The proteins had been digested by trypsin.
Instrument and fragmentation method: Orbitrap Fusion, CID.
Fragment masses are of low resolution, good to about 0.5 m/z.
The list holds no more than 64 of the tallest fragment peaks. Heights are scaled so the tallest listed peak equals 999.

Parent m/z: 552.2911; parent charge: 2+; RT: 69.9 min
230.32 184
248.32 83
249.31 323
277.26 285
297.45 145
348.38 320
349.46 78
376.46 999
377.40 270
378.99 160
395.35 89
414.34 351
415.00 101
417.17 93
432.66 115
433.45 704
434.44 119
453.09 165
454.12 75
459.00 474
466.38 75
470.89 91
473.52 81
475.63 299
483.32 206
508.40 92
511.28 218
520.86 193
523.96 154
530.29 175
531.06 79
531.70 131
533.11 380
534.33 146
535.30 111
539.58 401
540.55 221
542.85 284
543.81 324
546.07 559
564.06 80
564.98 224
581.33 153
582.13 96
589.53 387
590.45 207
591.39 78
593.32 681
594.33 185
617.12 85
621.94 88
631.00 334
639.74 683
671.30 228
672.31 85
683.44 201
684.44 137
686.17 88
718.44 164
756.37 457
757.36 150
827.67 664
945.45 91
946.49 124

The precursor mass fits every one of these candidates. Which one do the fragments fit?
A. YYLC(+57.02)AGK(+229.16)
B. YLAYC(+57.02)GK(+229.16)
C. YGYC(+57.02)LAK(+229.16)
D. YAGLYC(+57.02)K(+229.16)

(B)

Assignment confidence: 99%
Matched peaks:
- y1, 376.46
- y2, 433.45
- y3, 593.32
- y4, 756.37
- y4 2+, 378.99
- y5, 827.67
- y5 2+, 414.34
- y6 2+, 470.89
- b2, 277.26
- b3, 348.38
- b4, 511.28
- b5, 671.30
- a2, 249.31
- y1 13C, 377.40
- y2 13C, 434.44
- y3 13C, 594.33
- b5 13C, 672.31
- y4 13C, 757.36